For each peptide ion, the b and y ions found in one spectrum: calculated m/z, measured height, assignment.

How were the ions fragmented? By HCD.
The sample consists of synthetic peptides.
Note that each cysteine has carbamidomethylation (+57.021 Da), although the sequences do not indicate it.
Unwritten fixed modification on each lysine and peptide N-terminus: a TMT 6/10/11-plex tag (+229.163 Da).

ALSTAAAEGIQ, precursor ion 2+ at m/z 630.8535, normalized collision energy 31
147.076 (100) y1
260.160 (11) y2
414.291 (5) b2
602.371 (11) b4
673.408 (26) b5
744.445 (47) b6
815.482 (26) b7
944.525 (21) b8
1001.547 (63) b9
1114.631 (26) b10

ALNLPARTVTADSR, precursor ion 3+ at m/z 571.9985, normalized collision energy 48
175.119 (24) y1
262.151 (100) y2
301.207 (21) b1
377.178 (1) y3
414.291 (15) b2
448.215 (1) y4
483.308 (3) b7++
528.334 (28) b3
549.263 (2) y5
641.418 (8) b4
648.331 (1) y6
749.379 (2) y7

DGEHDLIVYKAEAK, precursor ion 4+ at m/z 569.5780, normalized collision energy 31
334.664 (16) b4++
345.197 (2) b1
376.276 (7) y1
392.177 (100) b5++
447.313 (8) y2
448.719 (67) b6++
502.829 (14) y5++
505.261 (25) b7++
531.261 (12) b3
543.640 (5) b10+++
554.795 (5) b8++
576.355 (5) y3
584.361 (53) y6++
633.895 (92) y7++
636.327 (1) b9++
647.393 (9) y4
668.320 (1) b4
690.437 (49) y8++
746.979 (24) y9++
783.347 (5) b5
804.492 (15) y10++
896.431 (2) b6
1009.515 (1) b7